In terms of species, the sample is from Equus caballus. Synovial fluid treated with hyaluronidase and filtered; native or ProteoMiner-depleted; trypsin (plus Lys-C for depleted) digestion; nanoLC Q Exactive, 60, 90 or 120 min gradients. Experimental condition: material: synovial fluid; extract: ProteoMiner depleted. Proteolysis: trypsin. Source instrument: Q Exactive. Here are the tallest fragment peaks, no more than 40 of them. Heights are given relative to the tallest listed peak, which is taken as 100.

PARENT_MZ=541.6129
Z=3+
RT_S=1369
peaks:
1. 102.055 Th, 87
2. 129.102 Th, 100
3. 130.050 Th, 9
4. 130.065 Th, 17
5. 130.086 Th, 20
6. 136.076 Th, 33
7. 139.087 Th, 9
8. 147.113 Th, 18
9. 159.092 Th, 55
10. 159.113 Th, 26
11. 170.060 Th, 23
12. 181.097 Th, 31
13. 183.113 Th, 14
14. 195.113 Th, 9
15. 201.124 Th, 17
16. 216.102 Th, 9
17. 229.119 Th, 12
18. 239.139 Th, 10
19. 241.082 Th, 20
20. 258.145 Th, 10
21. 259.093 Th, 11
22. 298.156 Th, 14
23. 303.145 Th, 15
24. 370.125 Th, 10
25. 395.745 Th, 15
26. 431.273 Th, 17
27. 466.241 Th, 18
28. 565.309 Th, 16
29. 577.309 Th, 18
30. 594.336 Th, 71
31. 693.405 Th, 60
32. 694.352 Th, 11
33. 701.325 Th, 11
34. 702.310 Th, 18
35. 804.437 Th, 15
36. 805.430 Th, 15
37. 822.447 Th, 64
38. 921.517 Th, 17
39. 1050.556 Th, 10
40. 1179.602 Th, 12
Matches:
1. KWQ(+0.98)EEVEVYRQK (confidence 95%)
Modifications: deamidation on Q3 | Formula: C73H111N19O23 | Share of listed intensity explained: 72% | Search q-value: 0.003
Peak labels:
- 102.06: imm(E)
- 129.10: y1-H2O
- 130.09: y1-NH3
- 136.08: imm(Y)
- 147.11: y1
- 159.09: imm(W)
- 201.12: int EV-CO
- 229.12: int EV
- 241.08: int Q(+0.98)E-H2O
- 258.15: y2-NH3
- 259.09: int Q(+0.98)E
- 298.16: b2-NH3
- 431.27: y3
- 577.31: y4-NH3
- 594.34: y4
- 693.41: y5
- 702.31: b5
- 804.44: y6-H2O
- 822.45: y6
- 921.52: y7
- 1050.56: y8
- 1179.60: y9